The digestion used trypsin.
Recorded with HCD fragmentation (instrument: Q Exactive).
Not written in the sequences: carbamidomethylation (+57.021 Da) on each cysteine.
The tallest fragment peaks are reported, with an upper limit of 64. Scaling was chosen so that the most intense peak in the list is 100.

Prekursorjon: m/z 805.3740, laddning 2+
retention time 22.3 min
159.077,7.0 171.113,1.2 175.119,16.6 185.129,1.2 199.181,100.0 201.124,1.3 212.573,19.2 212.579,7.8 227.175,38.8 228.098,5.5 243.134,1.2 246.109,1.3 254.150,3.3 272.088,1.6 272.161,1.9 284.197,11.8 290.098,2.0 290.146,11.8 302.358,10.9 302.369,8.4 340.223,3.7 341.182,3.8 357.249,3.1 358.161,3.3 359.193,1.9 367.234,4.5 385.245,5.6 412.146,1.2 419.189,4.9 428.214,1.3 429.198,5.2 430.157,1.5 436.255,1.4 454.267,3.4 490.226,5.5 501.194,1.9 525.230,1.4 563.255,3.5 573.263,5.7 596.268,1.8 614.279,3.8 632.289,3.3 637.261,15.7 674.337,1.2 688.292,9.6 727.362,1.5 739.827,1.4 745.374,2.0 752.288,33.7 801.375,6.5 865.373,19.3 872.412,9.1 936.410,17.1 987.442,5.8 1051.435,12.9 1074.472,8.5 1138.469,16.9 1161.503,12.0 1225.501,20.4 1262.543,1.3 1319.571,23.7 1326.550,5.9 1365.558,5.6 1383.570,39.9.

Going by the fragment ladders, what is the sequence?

Converting the precursor at m/z 805.3740 (2+) to neutral mass gives 1608.733 Da.

y series read C-terminus first; origin at water plus a proton (19.018):
y1 175.119: +156.101 = R
y2 290.146: +115.027 = D
y3 419.189: +129.043 = E
y4 490.226: +71.037 = A
y5 637.261: +147.035 = M(+15.99)
y6 752.288: +115.027 = D
y7 865.373: +113.085 = L/I
y8 936.410: +71.037 = A
y9 1051.435: +115.025 = D
y10 1138.469: +87.034 = S
y11 1225.501: +87.032 = S
y12 1326.550: +101.049 = T
y13 1383.570: +57.020 = G
Final y -> MH+: 226.17 = maybe L/I + L/I

b ladder as read from the N-terminus, with a proton (1.007) as the base:
b2 227.175: +226.168 = maybe L/I + L/I
b3 284.197: +57.022 = G
b4 385.245: +101.048 = T
b ion 674.337: +289.092 = a gap (could be C(+57.02) + E, in either order)
b ion 745.374: +71.037 = A

That gives [226.168 Da]GTSSDALDM[Oxidation]AEDR; these steps do not settle the rest. Mass does not tell L from I, so L stands for either.

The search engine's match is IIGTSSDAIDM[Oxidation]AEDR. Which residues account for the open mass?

226.168: II, 226.168 by calculation
The whole peptide comes to 1608.730 Da, against 1608.733 measured.

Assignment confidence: almost certain
Marked peaks:
- 159.077: internal GT
- 171.113: internal IG
- 175.119: y_1
- 185.129: internal AI
- 199.181: a_2
- 227.175: b_2
- 228.098: internal GTS-18
- 246.109: internal GTS
- 254.150: internal IGT-18
- 272.088: internal SSD-18
- 272.161: internal IGT
- 284.197: b_3
- 290.098: internal SSD
- 290.146: y_2
- 357.249: a_4
- 359.193: internal IGTS
- 367.234: b_4-18
- 385.245: b_4
- 419.189: y_3
- 454.267: b_5-18
- 490.226: y_4
- 573.263: y_5-64
- 637.261: y_5
- 674.337: b_7
- 688.292: y_6-64
- 727.362: b_8-18
- 739.827: y_14-18(2+)
- 745.374: b_8
- 752.288: y_6
- 801.375: y_7-64
- 865.373: y_7
- 872.412: y_8-64
- 936.410: y_8
- 987.442: y_9-64
- 1051.435: y_9
- 1074.472: y_10-64
- 1138.469: y_10
- 1161.503: y_11-64
- 1225.501: y_11
- 1262.543: y_12-64
- 1319.571: y_13-64
- 1326.550: y_12
- 1365.558: y_13-18
- 1383.570: y_13